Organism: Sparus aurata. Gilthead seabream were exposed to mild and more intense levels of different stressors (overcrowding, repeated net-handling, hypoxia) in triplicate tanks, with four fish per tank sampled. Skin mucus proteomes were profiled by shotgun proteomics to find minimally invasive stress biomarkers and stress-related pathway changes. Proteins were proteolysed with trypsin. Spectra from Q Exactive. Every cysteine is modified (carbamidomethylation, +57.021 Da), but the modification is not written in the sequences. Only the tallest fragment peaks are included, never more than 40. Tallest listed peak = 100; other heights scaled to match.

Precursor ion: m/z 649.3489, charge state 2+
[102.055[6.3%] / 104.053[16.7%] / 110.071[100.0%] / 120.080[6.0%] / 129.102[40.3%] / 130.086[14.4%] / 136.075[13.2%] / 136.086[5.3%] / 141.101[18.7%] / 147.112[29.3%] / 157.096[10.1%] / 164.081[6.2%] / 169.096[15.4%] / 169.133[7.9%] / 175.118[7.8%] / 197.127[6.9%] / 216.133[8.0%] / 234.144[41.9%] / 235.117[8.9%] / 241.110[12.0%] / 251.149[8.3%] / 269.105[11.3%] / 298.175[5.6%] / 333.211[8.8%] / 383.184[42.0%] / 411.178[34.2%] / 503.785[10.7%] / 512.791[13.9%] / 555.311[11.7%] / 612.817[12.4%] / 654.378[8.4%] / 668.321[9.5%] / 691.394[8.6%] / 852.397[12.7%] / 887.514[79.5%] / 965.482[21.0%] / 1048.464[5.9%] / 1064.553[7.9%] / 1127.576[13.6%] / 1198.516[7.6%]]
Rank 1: AAMHPVTSGLVSK, almost certain, 99%
Mods: none
Chemical formula: C56H96N16O17S
Calculated monoisotopic mass: 1296.6860 Da
Mass error: -2.1 ppm
Share of listed intensity explained: 78%
Backbone bonds with an ion: 7 of 12
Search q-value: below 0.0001
Organism: Sparus aurata
Peaks accounted for: {"104.053": "imm. M", "110.071": "imm. H", "129.102": "y1-H2O", "130.086": "y1-NH3", "147.112": "y1", "169.133": "internal-PV-CO", "197.127": "internal-PV", "216.133": "y2-H2O", "234.144": "y2", "235.117": "internal-HP", "241.110": "internal-MH-CO", "269.105": "internal-MH", "298.175": "internal-PVT", "333.211": "y3", "383.184": "a4", "411.178": "b4", "503.785": "y10-H2O^2", "512.791": "y10^2", "555.311": "internal-PVTSGL", "691.394": "y7", "852.397": "b9", "887.514": "y9", "965.482": "b10", "1064.553": "b11"}